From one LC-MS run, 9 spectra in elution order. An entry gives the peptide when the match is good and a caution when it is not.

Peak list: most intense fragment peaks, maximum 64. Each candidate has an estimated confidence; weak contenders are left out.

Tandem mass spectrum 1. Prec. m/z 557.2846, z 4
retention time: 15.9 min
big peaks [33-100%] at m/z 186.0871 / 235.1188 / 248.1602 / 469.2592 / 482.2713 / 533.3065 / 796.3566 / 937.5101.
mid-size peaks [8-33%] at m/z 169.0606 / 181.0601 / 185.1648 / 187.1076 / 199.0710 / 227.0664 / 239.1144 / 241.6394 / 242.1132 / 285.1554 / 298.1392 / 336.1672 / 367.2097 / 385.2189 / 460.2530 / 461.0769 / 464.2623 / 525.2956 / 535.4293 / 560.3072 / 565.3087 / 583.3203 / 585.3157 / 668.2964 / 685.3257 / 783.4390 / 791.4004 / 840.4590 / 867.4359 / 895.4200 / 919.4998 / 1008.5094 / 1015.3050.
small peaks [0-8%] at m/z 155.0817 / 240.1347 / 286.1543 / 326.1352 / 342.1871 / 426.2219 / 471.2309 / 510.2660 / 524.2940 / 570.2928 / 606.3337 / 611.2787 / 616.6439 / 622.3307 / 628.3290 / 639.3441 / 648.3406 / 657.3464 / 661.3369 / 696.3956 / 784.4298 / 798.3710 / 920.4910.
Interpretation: EDVERGQVLC(+31.99)KPGSITPHTK (confidence 90%)
Annotated peaks:
482.27: y(4)
937.51: y(9)
186.09: internal-GQ
235.12: internal-PH
533.31: y(10)++
248.16: y(2)
469.26: y(9)++
796.36: b(7)-H2O
385.22: y(3)
685.33: b(12)-NH3++
285.16: internal-GQV
464.26: y(4)-H2O
840.46: y(8)
583.32: y(5)
895.42: b(8)-H2O
367.21: y(3)-H2O
241.64: y(4)++
460.25: y(9)-H2O++
919.50: y(9)-H2O
783.44: y(7)
239.11: internal-HT
227.07: b(2)-H2O
585.32: y(16)+++
336.17: internal-TPH
668.30: b(6)-H2O
1008.51: b(9)-H2O
242.11: internal-PGS
565.31: y(5)-H2O
524.29: y(10)-H2O++
155.08: internal-PG
471.23: internal-ERGQ
628.33: y(17)+++
648.34: y(12)-H2O++
342.19: internal-RGQ
326.14: b(3)-H2O
611.28: b(5)-H2O
920.49: y(9)-NH3
657.35: y(12)++
696.40: y(6)

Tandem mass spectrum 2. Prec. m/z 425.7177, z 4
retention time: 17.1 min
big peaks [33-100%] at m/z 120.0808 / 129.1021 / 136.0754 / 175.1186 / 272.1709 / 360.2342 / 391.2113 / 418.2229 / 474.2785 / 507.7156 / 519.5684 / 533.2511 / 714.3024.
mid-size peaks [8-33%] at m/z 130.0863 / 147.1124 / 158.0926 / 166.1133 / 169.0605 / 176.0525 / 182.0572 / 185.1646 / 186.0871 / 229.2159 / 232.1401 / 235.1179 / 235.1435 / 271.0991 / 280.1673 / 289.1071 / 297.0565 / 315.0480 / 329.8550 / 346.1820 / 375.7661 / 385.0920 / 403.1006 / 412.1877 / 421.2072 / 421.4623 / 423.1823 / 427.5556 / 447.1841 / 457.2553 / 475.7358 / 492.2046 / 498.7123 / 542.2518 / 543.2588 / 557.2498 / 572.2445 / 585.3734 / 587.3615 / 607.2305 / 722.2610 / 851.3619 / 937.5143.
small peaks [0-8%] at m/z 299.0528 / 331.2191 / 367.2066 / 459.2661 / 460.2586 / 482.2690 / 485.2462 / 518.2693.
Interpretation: (+27.99)-IERDGDHYVINGRK (confidence 75%) or other (confidence 25%)
Annotated peaks:
474.28: y(4)
507.72: b(8)++
136.08: Y immonium
714.30: b(6)
360.23: y(3)
129.10: y(1)-H2O
457.26: y(4)-NH3
851.36: b(7)
587.36: y(5)
557.25: b(9)++
421.46: parent-NH3++++
130.09: y(1)-NH3
498.71: b(8)-H2O++
542.25: b(4)
147.11: y(1)

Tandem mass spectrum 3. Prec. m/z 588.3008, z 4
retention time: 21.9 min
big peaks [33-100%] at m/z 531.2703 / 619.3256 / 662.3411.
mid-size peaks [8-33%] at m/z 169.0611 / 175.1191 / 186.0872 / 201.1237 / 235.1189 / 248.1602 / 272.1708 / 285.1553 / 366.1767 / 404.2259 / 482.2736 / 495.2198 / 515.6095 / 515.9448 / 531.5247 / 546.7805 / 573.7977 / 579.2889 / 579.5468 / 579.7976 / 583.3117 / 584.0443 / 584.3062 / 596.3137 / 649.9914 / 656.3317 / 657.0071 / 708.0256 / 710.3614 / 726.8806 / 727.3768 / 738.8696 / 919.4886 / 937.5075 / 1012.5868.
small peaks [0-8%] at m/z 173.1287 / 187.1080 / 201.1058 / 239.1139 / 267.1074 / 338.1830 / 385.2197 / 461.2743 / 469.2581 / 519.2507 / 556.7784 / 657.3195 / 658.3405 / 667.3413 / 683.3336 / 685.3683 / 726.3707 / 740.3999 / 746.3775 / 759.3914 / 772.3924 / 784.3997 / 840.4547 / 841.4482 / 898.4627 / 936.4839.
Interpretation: (+27.99)-SLHEPVDRLELARDTADATGR (confidence 30%) or other (confidence 70%)
Annotated peaks:
619.33: y(17)+++
662.34: y(18)+++
531.27: y(19)++++
708.03: y(19)+++
531.52: y(19)++++ M+1
366.18: b(3)
495.22: b(4)
404.23: y(4)
584.04: parent-NH3++++
175.12: y(1)
515.94: b(13)+++ M+1
515.61: b(13)+++
573.80: y(11)++
919.49: y(17)-H2O++
201.12: a(2)
338.18: a(3)
239.11: internal-HE-CO
385.22: internal-DRL
519.25: y(5)
267.11: internal-HE

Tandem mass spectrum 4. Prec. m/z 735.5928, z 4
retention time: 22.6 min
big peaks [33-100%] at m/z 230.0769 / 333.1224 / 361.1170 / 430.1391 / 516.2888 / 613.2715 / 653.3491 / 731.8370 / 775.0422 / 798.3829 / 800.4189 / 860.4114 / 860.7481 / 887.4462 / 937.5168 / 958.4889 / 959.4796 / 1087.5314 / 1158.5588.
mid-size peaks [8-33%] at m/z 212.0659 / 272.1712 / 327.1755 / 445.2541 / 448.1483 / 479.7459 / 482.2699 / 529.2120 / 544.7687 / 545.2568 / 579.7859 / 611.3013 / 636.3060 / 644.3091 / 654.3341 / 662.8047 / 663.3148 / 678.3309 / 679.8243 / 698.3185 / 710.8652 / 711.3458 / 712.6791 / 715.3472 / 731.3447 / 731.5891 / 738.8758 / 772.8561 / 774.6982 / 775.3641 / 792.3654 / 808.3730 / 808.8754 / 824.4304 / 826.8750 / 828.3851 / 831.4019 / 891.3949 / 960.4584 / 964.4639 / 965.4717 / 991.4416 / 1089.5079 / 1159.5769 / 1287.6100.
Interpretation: (+27.99)-SNMSVAADRHGAVADAAEAEASFHAQAAR (confidence 90%)
Annotated peaks:
860.75: y(26)+++ M+1
798.38: y(24)+++
887.45: y(8)
516.29: y(5)
653.35: y(6)
958.49: y(9)
430.14: b(4)-H2O
860.41: y(26)+++
613.27: b(12)++
333.12: a(3)
800.42: y(7)
230.08: b(2)
361.12: b(3)
1158.56: y(11)
1087.53: y(10)
731.84: parent-NH3++++ M+2
327.18: y(6)++
712.68: y(21)+++
831.40: y(25)+++
529.21: b(5)-H2O
774.70: y(23)+++
445.25: y(4)
479.75: y(9)++
826.88: b(17)++
662.80: b(13)++
808.88: y(16)++ M+1
731.59: parent-NH3++++ M+1
731.34: parent-NH3++++
715.35: y(14)++
448.15: b(4)
1287.61: y(12)
212.07: b(2)-H2O
891.39: b(18)++
644.31: y(12)++
579.79: y(11)++
772.86: y(15)++
679.82: y(13)++
808.37: y(16)++
698.32: b(14)++
991.44: b(20)++

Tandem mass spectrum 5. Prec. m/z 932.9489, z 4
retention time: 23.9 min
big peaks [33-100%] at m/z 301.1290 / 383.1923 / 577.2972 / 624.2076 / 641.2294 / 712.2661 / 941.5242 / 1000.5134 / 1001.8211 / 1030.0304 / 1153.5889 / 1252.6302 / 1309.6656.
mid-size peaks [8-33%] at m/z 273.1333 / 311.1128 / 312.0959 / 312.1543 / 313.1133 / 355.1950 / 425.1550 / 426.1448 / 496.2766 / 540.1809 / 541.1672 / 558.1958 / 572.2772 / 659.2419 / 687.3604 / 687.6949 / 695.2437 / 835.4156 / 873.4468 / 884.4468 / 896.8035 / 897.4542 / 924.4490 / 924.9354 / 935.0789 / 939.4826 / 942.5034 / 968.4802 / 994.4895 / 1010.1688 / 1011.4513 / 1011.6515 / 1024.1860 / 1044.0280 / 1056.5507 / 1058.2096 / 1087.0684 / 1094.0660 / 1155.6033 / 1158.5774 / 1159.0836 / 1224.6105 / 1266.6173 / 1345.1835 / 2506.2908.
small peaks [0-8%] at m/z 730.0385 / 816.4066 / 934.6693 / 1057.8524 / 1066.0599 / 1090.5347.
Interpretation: not identified

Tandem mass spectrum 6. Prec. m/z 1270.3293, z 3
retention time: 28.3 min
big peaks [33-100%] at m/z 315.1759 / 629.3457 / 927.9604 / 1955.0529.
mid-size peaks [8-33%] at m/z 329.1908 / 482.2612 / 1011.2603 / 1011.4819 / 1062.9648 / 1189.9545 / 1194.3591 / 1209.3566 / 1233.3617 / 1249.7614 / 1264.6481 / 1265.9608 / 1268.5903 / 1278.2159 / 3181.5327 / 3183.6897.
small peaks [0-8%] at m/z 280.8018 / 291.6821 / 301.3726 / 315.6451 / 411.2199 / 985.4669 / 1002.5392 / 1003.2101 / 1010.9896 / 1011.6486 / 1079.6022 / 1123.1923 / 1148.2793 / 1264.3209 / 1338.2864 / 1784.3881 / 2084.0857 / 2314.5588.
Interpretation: (+27.99)-TLPAAPVEIVRVPPEIEDGAPNGYAQAPALDGSRPGR (confidence 35%) or other (confidence 65%)
Annotated peaks:
927.96: y(19)++
315.18: y(6)++
1955.05: b(18)
629.35: y(6)
1264.65: parent-NH3+++
329.19: y(3)
482.26: b(5)
411.22: b(4)
985.47: y(20)++
1264.32: parent-H2O+++

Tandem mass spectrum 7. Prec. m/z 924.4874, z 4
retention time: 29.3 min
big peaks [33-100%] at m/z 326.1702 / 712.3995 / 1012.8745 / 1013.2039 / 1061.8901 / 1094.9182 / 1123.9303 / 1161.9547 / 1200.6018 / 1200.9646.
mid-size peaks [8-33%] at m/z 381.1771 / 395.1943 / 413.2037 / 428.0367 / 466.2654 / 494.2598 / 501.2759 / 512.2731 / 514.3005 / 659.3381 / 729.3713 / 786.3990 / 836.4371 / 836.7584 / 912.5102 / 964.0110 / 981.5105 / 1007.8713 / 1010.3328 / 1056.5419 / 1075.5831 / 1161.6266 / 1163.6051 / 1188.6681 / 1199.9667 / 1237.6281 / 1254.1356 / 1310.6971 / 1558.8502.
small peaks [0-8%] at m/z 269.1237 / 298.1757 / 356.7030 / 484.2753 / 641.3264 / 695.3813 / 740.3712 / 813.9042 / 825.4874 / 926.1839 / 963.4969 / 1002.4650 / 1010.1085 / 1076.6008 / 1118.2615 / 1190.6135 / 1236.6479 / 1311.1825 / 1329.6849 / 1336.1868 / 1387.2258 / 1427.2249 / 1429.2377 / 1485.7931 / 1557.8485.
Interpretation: PDLSVFPITQRW(+31.99)PAERPDQIQLYSLPTPNGVK (confidence 35%) or other (confidence 65%)
Annotated peaks:
1013.20: y(26)+++ M+1
1061.89: y(27)+++
712.40: y(7)
1161.95: y(30)+++ M+1
326.17: b(3)
1123.93: y(29)+++
1012.87: y(26)+++
1094.92: y(28)+++
514.30: y(5)
413.20: b(4)
1161.63: y(30)+++
1199.97: y(31)+++
494.26: b(5)-H2O
395.19: b(4)-H2O
912.51: y(9)
1075.58: y(10)
512.27: b(5)
659.34: b(6)
1254.14: b(21)++
836.44: b(21)+++
1188.67: y(11)
1310.70: b(22)++
1427.22: b(24)-NH3++
641.33: b(6)-H2O
484.28: a(5)
356.70: y(7)++
825.49: y(8)
269.12: internal-PNG
298.18: a(3)
1557.85: y(14)
695.38: y(7)-NH3
963.50: b(16)++

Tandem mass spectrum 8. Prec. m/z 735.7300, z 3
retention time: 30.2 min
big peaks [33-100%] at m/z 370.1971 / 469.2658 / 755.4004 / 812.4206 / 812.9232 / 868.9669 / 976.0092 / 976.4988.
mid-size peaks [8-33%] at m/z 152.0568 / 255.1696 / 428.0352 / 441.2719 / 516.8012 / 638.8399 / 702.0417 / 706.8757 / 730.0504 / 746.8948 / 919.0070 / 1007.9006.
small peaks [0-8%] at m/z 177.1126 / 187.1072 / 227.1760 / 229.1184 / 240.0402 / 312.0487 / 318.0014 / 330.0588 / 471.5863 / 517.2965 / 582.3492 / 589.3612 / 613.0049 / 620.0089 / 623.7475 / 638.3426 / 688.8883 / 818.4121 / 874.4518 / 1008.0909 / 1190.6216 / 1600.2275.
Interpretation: (+27.99)-LIDVLNPHNEPGRLTLYGR (confidence 40%) or other (confidence 60%)
Annotated peaks:
755.40: y(13)++
370.20: b(3)
812.92: y(14)++ M+1
868.97: y(15)++
812.42: y(14)++
469.27: b(4)
976.01: y(17)++
255.17: b(2)
516.80: y(9)++
638.84: y(11)++ M+1
706.88: y(12)++
441.27: a(4)
730.05: parent-NH3+++
229.12: internal-ID
638.34: y(11)++
582.35: b(5)
227.18: a(2)

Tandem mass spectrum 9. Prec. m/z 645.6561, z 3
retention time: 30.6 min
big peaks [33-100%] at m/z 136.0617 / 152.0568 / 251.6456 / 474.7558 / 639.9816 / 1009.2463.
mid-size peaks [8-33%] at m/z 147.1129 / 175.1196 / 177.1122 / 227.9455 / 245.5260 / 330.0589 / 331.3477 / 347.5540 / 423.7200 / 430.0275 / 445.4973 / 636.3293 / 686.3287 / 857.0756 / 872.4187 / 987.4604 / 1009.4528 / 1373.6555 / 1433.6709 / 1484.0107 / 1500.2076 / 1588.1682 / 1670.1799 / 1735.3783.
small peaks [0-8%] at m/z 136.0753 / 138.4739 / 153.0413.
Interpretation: (+27.99)-RMLQESVDALFDNGRR (confidence 30%) or other (confidence 70%)
Annotated peaks:
251.65: y(4)++
474.76: y(8)++
639.98: parent-NH3+++
987.46: b(8)
686.33: b(5)
1433.67: b(12)
175.12: y(1)
872.42: b(7)

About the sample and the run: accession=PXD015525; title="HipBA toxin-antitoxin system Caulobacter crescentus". The sample is from Caulobacter vibrioides NA1000. Recorded for this sample: strain: NA1000; material: cells; genotype: wild type; time: exponential phase; medium: PYE; extract: SCX fraction, IMAC phosphopeptide enrichment. The digest was prepared with trypsin. The instrument in this experiment was Q Exactive; ions were fragmented by HCD.